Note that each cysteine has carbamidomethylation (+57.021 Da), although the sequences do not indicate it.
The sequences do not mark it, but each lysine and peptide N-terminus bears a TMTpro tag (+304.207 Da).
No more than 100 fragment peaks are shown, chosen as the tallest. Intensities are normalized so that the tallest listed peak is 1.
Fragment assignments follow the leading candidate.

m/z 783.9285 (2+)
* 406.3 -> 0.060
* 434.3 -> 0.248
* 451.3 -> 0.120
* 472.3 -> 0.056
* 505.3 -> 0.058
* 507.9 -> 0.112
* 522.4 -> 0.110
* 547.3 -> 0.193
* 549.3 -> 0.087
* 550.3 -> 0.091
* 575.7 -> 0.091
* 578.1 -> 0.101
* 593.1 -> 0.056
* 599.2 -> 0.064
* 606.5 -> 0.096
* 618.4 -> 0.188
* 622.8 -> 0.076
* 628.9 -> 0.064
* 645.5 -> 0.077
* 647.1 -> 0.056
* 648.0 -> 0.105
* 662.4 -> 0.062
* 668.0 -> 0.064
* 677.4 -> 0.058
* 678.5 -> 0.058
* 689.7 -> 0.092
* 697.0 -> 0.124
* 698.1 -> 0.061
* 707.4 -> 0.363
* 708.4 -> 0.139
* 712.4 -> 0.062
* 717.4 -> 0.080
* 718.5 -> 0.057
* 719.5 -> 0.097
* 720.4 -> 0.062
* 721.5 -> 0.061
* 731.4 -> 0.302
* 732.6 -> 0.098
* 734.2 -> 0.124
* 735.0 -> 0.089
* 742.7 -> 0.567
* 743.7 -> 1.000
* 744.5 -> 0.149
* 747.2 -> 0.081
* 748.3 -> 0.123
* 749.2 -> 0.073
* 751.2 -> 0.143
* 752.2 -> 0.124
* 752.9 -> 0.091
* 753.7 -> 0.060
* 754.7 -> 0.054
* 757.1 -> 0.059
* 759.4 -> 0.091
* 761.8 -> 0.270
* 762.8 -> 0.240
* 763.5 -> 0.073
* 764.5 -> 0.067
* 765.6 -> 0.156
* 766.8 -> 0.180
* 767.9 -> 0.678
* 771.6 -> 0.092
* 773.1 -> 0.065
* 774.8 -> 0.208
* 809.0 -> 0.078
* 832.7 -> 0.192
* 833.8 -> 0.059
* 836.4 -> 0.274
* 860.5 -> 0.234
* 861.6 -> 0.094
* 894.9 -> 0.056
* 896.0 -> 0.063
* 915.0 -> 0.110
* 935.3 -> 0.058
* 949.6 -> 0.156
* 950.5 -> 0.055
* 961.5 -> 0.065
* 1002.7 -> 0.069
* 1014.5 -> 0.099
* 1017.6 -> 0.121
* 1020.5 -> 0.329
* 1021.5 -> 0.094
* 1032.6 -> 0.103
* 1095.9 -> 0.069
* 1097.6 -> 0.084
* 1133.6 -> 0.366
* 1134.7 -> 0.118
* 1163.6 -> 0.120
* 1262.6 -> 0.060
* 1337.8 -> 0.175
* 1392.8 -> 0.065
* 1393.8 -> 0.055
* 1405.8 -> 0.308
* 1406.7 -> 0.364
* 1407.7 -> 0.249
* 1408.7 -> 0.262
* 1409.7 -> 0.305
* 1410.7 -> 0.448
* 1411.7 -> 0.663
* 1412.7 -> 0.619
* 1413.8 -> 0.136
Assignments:
- 707.4: y6
- 836.4: y7 +E
- 949.6: y8 +L
- 1020.5: y9 +A
- 1133.6: y10 +I
- 434.3: b1 +E
- 547.3: b2 +I
- 618.4: b3 +A
- 731.4: b4 +L
- 860.5: b5 +E
- 961.5: b6 +T
- 1032.6: b7 +A
- 1163.6: b8 +M
- 1392.8: b10 +TQ
- 1014.5: b7-H2O
- 406.3: a1
- 708.4: y6 isotope
- 732.6: b4 isotope
- 861.6: b5 isotope
- 950.5: y8 isotope
- 1021.5: y9 isotope
- 1134.7: y10 isotope
- 1393.8: b10 isotope
Proposed sequence: EIALETAMTQR, probability 0.99
Elemental formula: C60[13C]7H116N16[15N]2O22S; Calculated monoisotopic mass: 1565.8408 Da; Precursor mass error: +1.1 ppm; Backbone bonds with an ion: 9 of 10; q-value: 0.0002; Protein: Tyrosine-protein phosphatase non-receptor type 13 (PTPN13, Q12923); Location: 523-533; Species: Homo sapiens

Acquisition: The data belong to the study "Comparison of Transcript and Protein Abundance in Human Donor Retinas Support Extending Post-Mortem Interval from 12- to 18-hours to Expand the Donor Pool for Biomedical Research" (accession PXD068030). The sample material stems from Homo sapiens. The sample: material: retina (macular punch inferior to fovea); mixed in multiplex: post-mortem interval 12 h and 18 h, 7 donors; fraction: high pH fraction 21% acetonitrile. Digest: trypsin. The instrument in this experiment was Orbitrap Eclipse; ions were fragmented by CID. Fragment tolerance: 0.5 m/z.